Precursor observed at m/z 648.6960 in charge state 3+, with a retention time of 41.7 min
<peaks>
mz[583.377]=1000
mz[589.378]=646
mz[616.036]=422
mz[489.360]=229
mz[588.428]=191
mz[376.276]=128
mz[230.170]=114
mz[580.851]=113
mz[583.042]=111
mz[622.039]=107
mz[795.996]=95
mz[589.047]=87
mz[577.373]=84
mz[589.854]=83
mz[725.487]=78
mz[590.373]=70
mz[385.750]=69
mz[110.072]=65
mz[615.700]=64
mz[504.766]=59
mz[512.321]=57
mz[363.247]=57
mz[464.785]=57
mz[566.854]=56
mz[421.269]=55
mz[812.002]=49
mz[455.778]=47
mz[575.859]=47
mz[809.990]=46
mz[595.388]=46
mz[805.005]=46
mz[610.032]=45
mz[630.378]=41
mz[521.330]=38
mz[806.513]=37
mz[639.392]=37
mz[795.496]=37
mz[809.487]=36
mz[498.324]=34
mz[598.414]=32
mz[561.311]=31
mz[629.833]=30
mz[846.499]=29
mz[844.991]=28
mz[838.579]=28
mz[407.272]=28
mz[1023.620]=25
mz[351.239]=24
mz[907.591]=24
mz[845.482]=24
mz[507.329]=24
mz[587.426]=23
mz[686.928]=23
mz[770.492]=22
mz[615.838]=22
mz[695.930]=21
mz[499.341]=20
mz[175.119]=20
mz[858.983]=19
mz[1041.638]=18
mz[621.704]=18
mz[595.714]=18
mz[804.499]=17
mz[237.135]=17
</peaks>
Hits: {"[+229.1629]-K[+229.1629]NS[+79.9663]AS[+79.9663]LHVLK[+229.1629]": "99%"}
PTMs: a TMT 6/10/11-plex tag on the N-terminus, a TMT 6/10/11-plex tag on K1, phosphorylation on S3, phosphorylation on S5 and a TMT 6/10/11-plex tag on K10; Protein match: Solute carrier organic anion transporter family member 1B2 (Slco1b2, Q9JJL3); Position in protein: 286-295; Neutral mass: 1943.066 Da
Peaks accounted for:
mz,ion
110.072,immonium H
230.170,intact tag
351.239,b2^2
363.247,y4^2
376.276,y1
385.750,b3-H3PO4^2
421.269,b4-H3PO4^2
489.360,y2
504.766,b5-H3PO4^2
561.311,b6-H3PO4^2
587.426,b1
588.428,y3
616.036,precursor-H3PO4^3
629.833,b7-H3PO4^2
725.487,y4
770.492,b3-H3PO4
838.579,y5
907.591,y6-H3PO4

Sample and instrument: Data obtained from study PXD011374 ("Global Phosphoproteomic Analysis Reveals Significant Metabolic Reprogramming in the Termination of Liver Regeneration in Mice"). The material is from Mus musculus. Liver lysed in 8 M urea, reduced, alkylated and trypsin-digested. Peptides TMT-labelled and pooled, fractionated by high-pH reverse-phase HPLC into 12 fractions, IMAC phosphopeptide enrichment, then LC-MS/MS on a Q Exactive Plus. Conditions of this sample: material: liver; extract: phosphopeptides (IMAC enrichment). The protease here was trypsin. Peptides were fragmented with HCD and the spectra were recorded on Q Exactive Plus.